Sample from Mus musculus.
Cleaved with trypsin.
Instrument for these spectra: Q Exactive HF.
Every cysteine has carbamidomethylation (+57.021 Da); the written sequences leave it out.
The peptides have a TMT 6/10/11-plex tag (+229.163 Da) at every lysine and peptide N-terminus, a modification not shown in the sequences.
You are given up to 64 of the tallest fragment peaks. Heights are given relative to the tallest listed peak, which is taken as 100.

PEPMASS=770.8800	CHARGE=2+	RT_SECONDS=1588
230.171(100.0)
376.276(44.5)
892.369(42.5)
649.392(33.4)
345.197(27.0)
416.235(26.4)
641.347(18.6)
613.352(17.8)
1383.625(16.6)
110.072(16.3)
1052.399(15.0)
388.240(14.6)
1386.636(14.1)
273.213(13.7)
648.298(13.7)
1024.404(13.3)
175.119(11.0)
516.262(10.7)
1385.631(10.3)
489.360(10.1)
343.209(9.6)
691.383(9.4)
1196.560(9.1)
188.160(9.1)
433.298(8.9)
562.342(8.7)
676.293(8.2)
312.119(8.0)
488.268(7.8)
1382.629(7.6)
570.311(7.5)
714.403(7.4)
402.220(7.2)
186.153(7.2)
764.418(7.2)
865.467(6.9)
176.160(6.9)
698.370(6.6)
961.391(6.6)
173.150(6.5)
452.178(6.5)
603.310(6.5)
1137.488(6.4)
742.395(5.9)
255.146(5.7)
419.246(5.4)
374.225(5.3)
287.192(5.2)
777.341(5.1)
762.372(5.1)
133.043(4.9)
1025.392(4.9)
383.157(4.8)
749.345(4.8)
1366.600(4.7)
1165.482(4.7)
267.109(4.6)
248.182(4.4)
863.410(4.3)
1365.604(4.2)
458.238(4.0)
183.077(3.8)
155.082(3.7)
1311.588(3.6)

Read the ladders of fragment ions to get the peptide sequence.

For precursor m/z 770.8800 and charge 2+: neutral mass 1539.745 Da.

Beginning at water plus a proton (19.018), read the y ions from the C-terminus:
y1 376.276: +357.258 = K(+229.16)
y2 489.360: +113.084 = L/I
y3 649.392: +160.032 = C(+57.02)
y4 764.418: +115.026 = D
y5 865.467: +101.049 = T
y(n) 1196.560: +331.093 = a stretch that the mass alone does not identify
MH+ minus the last y ion: 344.19 = D with the terminal +229.16

b ladder from the N-terminus, baseline proton = 1.007:
b1 345.197: +344.190 = D with the terminal +229.16
b2 402.220: +57.023 = G
b3 516.262: +114.042 = N
b4 676.293: +160.031 = C(+57.02)
b5 777.341: +101.048 = T
b6 892.369: +115.028 = D
b7 1052.399: +160.030 = C(+57.02)
b8 1165.482: +113.083 = L/I
How far from the last b ion to MH+ minus water? 357.26 = K(+229.16)

DGNCTDCIK, calculated mass 1539.743 Da, is the peptide that was matched. The steps do not tell L from I, so the letters chosen there are not shown by the ladders.

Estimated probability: 99%
Fragment annotation:
376.28  y1
489.36  y2
649.39  y3
764.42  y4
865.47  y5
1196.56  y8
345.20  b1
402.22  b2
516.26  b3
676.29  b4
777.34  b5
892.37  b6
1052.40  b7
1165.48  b8
374.23  a2
488.27  a3
648.30  a4
749.35  a5
1024.40  a7
1137.49  a8
762.37  precursor-NH3^2
133.04  immonium C(cam)
230.17  whole tag